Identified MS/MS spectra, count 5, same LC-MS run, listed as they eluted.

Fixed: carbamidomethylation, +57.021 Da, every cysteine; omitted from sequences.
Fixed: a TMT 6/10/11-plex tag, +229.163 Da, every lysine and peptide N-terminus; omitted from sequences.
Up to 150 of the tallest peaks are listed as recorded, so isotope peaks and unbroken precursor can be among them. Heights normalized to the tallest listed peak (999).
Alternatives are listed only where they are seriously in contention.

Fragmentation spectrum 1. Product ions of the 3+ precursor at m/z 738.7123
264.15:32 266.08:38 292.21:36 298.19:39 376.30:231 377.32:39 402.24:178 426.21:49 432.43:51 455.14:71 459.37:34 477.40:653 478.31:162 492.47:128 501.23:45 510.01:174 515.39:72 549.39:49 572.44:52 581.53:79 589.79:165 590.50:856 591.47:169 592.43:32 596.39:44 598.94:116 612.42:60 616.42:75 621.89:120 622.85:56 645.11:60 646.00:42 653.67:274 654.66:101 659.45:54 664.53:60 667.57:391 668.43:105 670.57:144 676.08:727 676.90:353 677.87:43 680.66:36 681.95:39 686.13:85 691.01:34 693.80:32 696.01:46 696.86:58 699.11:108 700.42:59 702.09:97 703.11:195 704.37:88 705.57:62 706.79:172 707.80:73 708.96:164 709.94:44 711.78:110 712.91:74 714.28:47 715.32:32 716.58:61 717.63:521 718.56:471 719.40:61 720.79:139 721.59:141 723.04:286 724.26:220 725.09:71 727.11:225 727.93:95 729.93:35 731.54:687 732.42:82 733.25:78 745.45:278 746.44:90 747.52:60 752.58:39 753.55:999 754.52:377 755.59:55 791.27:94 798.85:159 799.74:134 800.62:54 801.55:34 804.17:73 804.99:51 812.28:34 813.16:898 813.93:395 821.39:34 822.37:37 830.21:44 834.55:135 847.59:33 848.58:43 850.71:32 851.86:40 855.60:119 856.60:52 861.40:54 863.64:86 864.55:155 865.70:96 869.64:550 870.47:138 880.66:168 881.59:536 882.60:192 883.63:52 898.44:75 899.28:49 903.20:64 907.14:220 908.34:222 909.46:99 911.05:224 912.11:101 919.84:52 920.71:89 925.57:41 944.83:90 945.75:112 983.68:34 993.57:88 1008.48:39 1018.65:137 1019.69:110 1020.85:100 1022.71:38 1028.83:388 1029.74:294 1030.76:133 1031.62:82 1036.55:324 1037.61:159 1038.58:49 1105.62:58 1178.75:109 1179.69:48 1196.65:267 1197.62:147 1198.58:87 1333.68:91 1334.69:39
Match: GN(+0.98)ITEYQCHQYITK [98%]
PTMs: deamidation on N2; Chemical formula: C92[13C]8H154N22[15N]2O30S; Precursor error: -1.9 ppm; Intensity explained: 46%; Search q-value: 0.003; Order not fixed by the main ion series: G1-N2, Y6-Q7
Peak assignments: y1 (376.30), b2 (402.24), y2-H2O (459.37), y2 (477.40), y2+i (478.31), y6(2+) or b7-H2O(2+) (510.01), b3 (515.39), y3-H2O (572.44), y7(2+) or b8-H2O(2+) (589.79), y3 (590.50), y3+i (591.47), b8(2+) (598.94), b4 (616.42), b9(2+) (667.57), b10(2+) (731.54), b5 (745.45), b5+i (746.44), y4 (753.55), y4+i (754.52), b11(2+) (813.16), y5-NH3 (864.55), y5-NH3+i (865.70), b12(2+) (869.64), y5 (881.59), y5+i (882.60), y12(2+) (907.14), b13-H2O(2+) (911.05), y6 (1018.65), y6+i (1019.69), b7 (1036.55), b7+i (1037.61), y7 (1178.75), y7+i (1179.69), b8 (1196.65), b8+i (1197.62), b9 (1333.68), b9+i (1334.69)

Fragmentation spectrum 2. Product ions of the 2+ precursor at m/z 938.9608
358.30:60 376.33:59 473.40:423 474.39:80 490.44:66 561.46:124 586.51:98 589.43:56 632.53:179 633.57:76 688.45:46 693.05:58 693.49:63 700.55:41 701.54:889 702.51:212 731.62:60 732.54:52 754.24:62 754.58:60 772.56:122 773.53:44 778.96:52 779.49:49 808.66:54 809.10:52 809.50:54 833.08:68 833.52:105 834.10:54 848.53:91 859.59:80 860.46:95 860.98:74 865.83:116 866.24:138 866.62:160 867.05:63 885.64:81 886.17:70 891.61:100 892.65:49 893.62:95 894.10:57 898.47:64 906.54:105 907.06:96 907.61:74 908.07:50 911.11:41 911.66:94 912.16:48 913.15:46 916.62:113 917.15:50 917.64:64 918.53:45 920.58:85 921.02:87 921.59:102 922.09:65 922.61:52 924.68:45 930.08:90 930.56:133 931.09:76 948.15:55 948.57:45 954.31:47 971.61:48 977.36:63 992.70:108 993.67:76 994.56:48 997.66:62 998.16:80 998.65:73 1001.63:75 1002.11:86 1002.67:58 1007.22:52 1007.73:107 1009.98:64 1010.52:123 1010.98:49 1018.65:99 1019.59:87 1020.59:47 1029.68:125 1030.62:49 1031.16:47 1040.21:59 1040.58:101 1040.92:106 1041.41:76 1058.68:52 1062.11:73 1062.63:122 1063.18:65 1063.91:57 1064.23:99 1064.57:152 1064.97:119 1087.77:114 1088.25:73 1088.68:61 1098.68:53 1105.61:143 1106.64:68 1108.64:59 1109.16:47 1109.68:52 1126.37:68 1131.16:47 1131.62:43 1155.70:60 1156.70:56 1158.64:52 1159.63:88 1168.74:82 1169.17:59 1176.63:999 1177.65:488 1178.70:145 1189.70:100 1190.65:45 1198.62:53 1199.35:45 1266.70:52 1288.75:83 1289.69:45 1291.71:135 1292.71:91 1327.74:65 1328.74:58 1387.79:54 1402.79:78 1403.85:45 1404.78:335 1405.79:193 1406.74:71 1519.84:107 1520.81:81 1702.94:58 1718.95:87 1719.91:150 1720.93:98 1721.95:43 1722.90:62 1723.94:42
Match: QDLN(+0.98)ASGLCVNWNR [99%]
PTMs: deamidation on N4; Chemical formula: C76[13C]4H126N23[15N]O26S; Precursor error: -1.6 ppm; Intensity explained: 43%; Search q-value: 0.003; Order not fixed by the main ion series: W12-N13
Peak assignments: b1 (358.30), b2 (473.40), b2+i (474.39), b3 (586.51), y4 (589.43), y5 (688.45), b4 (701.54), b4+i (702.51), b5-H2O (754.58), b5 (772.56), b5+i (773.53), y6 (848.53), b6 (859.59), b7-H2O (898.47), b7 (916.62), parent-H2O(2+) (930.08), y8 (1018.65), b8 (1029.68), b8+i (1030.62), y9 (1105.61), y9+i (1106.64), y10-H2O (1158.64), y10-NH3 (1159.63), y10 (1176.63), y10+i (1177.65), b9 (1189.70), b9+i (1190.65), b10 (1288.75), b10+i (1289.69), y11 (1291.71), y11+i (1292.71), y12-NH3 (1387.79), b11 (1402.79), b11+i (1403.85), y12 (1404.78), y12+i (1405.79), y13 (1519.84), y13+i (1520.81), b13 (1702.94)

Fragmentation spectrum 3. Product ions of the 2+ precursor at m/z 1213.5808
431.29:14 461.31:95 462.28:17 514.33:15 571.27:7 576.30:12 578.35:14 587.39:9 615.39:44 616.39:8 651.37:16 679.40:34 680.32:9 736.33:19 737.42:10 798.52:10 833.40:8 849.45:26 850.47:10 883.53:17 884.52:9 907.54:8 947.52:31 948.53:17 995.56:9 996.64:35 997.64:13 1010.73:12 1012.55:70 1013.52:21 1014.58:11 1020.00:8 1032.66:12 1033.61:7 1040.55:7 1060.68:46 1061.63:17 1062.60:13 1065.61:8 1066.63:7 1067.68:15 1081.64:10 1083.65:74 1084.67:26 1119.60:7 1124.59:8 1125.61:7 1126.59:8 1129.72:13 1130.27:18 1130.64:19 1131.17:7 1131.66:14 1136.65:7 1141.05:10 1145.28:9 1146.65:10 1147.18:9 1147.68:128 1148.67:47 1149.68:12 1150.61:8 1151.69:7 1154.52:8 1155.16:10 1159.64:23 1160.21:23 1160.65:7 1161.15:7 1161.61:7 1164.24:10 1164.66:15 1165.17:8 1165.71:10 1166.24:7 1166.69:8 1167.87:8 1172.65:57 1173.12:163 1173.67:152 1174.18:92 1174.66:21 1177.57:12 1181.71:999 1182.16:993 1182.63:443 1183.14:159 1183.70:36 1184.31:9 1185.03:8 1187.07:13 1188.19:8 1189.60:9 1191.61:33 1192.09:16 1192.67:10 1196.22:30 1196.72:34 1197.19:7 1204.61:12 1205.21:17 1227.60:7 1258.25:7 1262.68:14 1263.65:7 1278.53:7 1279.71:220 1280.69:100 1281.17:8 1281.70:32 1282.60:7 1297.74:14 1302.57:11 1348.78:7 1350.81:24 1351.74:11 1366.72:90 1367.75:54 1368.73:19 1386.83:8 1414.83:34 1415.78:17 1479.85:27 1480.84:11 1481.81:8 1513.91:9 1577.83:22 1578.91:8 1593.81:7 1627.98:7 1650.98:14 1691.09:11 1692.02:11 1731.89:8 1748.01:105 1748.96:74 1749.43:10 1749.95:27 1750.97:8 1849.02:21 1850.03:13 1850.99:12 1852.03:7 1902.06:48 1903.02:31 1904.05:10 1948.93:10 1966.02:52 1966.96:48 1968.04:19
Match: NSM(+15.99)TPGNLSPGIYLCN(+0.98)ATNR [85%] or NSM(+15.99)TPGNLSPGIYLCNATN(+0.98)R [10%]
Same sequence; the site is what is uncertain.
PTMs: oxidation on M3 and deamidation on N16; Chemical formula: C98[13C]4H165N28[15N]O35S2; Precursor error: -4.1 ppm; Intensity explained: 32%; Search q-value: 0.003; Order not fixed by the main ion series: N1-M3, P5-N7, G11-I12, L14-N16, A17-R20
Peak assignments, assuming the first: y4 (461.31), y4+i (462.28), b4 (679.40), b4+i (680.32), y7 (849.45), y7+i (850.47), b7 (947.52), b7+i (948.53), y8 (1012.55), y8+i (1013.52), b8 (1060.68), b8+i (1061.63), b9 (1147.68), b9+i (1148.67), y10 (1182.63), y11 (1279.71), y11+i (1280.69), y12 (1366.72), y12+i (1367.75), b12 (1414.83), b12+i (1415.78), y13 (1479.85), y13+i (1480.84), b13 (1577.83), b13+i (1578.91), y16 (1748.01), y16+i (1748.96), y17 (1849.02), y17+i (1850.03), b16 (1966.02), b16+i (1966.96)

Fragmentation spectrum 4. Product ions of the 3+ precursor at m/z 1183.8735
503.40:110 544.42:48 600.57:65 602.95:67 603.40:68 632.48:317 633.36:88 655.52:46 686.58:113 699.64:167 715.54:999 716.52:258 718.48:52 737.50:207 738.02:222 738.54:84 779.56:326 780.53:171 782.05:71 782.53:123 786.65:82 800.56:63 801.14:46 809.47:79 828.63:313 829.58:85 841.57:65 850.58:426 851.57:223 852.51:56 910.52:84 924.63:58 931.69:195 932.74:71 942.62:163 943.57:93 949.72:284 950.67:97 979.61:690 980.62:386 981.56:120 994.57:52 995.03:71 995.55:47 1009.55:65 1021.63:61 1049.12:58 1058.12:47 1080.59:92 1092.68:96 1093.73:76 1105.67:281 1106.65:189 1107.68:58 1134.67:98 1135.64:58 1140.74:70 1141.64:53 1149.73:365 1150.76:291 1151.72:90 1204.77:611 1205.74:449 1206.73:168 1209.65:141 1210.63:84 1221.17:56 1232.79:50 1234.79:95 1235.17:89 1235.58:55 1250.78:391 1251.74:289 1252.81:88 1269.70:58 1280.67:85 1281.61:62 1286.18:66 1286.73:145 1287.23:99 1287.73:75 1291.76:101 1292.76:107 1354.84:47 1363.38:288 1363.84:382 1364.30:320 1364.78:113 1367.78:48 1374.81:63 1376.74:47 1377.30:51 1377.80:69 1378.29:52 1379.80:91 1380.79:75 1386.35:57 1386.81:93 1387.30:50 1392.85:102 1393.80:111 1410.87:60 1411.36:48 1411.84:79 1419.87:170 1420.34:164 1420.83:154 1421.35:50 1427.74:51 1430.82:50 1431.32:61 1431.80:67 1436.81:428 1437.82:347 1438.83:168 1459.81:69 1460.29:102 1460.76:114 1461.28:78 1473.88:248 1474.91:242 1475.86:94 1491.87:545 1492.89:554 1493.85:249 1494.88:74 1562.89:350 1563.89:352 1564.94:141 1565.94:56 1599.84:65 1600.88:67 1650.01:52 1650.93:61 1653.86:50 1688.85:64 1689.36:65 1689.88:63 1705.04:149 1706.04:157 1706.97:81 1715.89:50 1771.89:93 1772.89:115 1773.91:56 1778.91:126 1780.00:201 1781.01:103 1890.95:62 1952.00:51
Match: YFN(+0.98)WTYVSTVASEGDYGETGIEAFEQEAR [90%]
PTMs: deamidation on N3; Chemical formula: C157[13C]4H226N35[15N]O55; Precursor error: -3.2 ppm; Intensity explained: 46%; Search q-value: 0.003; Order not fixed by the main ion series: Y1-N3, G14-D15, Q26-R29
Peak assignments: y4 (503.40), y5 (632.48), y5+i (633.36), b3 (655.52), y6 (779.56), y6+i (780.53), y14(2+) (800.56), b4 (841.57), y7 (850.58), y7+i (851.57), b5-H2O (924.63), b5 (942.62), b5+i (943.57), y8 (979.61), y8+i (980.62), y18(2+) (994.57), y9 (1092.68), y9+i (1093.73), b6 (1105.67), b6+i (1106.65), y10 (1149.73), b7 (1204.77), b7+i (1205.74), y11-H2O (1232.79), y11 (1250.78), y11+i (1251.74), b8 (1291.76), b9-H2O (1374.81), b23-H2O(2+) (1377.30), y12 (1379.80), y12+i (1380.79), b23(2+) (1386.35), b9 (1392.85), y13 (1436.81), y13+i (1437.82), b24(2+) (1459.81), b10-H2O (1473.88), b10 (1491.87), b10+i (1492.89), b11 (1562.89), b11+i (1563.89), y14 (1599.84), y14+i (1600.88), b12 (1650.01), b12+i (1650.93), y16 (1771.89), y16+i (1772.89), b13 (1778.91)

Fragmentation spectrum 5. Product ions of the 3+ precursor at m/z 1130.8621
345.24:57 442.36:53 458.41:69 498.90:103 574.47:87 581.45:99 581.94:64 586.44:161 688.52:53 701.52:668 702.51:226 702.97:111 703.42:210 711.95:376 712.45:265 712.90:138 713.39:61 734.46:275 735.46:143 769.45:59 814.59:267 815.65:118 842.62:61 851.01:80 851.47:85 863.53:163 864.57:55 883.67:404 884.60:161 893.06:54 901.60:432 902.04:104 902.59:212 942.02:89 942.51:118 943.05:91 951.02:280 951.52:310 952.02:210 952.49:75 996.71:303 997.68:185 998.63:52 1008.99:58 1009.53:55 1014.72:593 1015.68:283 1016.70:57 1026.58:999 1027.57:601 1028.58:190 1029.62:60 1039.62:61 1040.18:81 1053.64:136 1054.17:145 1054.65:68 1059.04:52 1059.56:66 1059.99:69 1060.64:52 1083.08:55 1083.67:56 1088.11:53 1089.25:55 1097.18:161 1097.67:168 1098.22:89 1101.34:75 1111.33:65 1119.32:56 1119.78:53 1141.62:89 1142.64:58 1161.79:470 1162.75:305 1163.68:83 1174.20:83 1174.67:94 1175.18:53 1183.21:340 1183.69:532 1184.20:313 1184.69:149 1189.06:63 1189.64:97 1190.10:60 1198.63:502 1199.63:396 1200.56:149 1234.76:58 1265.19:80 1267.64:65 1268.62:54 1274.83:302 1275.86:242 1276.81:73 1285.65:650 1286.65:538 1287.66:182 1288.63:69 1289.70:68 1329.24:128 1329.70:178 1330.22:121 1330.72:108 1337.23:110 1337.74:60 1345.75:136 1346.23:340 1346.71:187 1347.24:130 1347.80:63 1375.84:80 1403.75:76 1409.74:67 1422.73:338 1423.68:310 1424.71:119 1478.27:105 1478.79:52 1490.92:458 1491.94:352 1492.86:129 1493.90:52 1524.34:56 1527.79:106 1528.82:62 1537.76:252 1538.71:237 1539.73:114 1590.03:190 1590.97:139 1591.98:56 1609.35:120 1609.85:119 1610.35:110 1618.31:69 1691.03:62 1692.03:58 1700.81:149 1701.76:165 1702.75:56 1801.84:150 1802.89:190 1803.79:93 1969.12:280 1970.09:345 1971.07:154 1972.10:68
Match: DLQDLSIFITN(+0.98)VTYN(+0.98)HSGDYECHVYR [95%]
PTMs: deamidation on N11 and deamidation on N15; Chemical formula: C147[13C]4H221N36[15N]O50S; Precursor error: -2.0 ppm; Intensity explained: 61%; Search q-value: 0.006; Order not fixed by the main ion series: S6-I7, H23-R26
Peak assignments: b1 (345.24), b2 (458.41), y4 (574.47), b3 (586.44), b4 (701.52), b4+i (702.51), y11(2+) (711.95), y5 (734.46), y5+i (735.46), y12(2+) (769.45), b5 (814.59), b5+i (815.65), y13(2+) (851.01), y6 (863.53), y6+i (864.57), b6-H2O (883.67), b6 or y14(2+) (901.60), y15-H2O(2+) (942.02), y15(2+) (951.02), b7-H2O (996.71), y7-NH3 (1009.53), b7 (1014.72), b7+i (1015.68), y7 (1026.58), y7+i (1027.57), b16(2+) (1053.64), y17(2+) (1059.04), b17(2+) (1097.18), y8 (1141.62), y8+i (1142.64), b8 (1161.79), b8+i (1162.75), b19-H2O(2+) (1174.20), b19(2+) (1183.21), y19(2+) (1189.06), y9 (1198.63), y9+i (1199.63), y10-H2O (1267.64), b9 (1274.83), b9+i (1275.86), y10 (1285.65), y10+i (1286.65), b21(2+) (1329.24), y22(2+) (1345.75), b10 (1375.84), y11 (1422.73), y11+i (1423.68), b11 (1490.92), b11+i (1491.94), y12 (1537.76), y12+i (1538.71), b12 (1590.03), b12+i (1590.97), b13 (1691.03), b13+i (1692.03), y13 (1700.81), y13+i (1701.76), y14 (1801.84), y14+i (1802.89), b15 (1969.12), b15+i (1970.09)

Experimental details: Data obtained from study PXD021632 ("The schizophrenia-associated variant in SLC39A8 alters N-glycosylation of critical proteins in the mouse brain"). The study asks whether the schizophrenia-associated A391T variant of the manganese transporter SLC39A8 changes protein N-glycosylation in the brain, using homozygous knock-in mice compared with wild type. Cortex N-glycopeptides from several mice were enriched, TMT-labelled, pooled and fractionated by high-pH reversed phase. These runs are fractions of one multiplexed pool. Cortex lysed in SDS, S-trap tryptic digestion, N-glycopeptide enrichment by HILIC and multi-lectin (ConA, WGA, RCA120), PNGase F deglycosylation, TMT 10-plex labelling, high-pH fractionation into 15 fractions, Orbitrap Fusion Lumos LC-MS/MS. Recorded for this sample: organism: Mus musculus; material: cerebral cortex; time: adult; extract: N-glycopeptides (HILIC and multi-lectin enrichment, PNGase F deglycosylated); fraction: 8. Digestion: trypsin. Instrument and fragmentation method: Orbitrap Fusion Lumos, CID. MS2 resolution: low (0.5 m/z tolerance).